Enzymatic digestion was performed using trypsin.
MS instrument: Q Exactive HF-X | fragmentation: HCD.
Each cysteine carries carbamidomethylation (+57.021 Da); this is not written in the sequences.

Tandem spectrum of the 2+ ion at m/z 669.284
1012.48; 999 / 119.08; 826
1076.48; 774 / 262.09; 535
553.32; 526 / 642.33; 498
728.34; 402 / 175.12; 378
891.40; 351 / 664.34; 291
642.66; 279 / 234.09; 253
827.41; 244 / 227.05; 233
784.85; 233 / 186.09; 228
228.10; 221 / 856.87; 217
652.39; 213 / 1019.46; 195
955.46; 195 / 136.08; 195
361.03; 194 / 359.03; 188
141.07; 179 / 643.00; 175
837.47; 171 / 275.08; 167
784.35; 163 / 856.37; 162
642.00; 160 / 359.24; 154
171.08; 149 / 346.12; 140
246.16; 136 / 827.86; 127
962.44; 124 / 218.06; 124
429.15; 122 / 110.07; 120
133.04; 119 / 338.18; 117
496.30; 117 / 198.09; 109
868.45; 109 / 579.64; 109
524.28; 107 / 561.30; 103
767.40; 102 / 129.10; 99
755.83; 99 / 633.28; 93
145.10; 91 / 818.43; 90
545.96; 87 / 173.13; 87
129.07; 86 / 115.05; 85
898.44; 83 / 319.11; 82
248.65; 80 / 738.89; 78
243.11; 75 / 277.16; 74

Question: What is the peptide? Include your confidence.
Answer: TCGGAYGM[Oxidation]SVYR, probability 0.99

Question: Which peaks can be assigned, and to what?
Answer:
- 1012.48: y10-CH4SO
- 1076.48: y10
- 262.09: b2
- 728.34: y6
- 175.12: y1
- 891.40: y7
- 664.34: y6-CH4SO
- 234.09: a2
- 827.41: y7-CH4SO
- 186.09: GGA internal
- 1019.46: y9
- 955.46: y9-CH4SO
- 136.08: immonium Y
- 275.08: CGG internal
- 346.12: CGGA internal
- 962.44: y8
- 429.15: b5-H2O
- 133.04: immonium C(cam)
- 338.18: y2
- 524.28: y4
- 898.44: y8-CH4SO
- 319.11: b3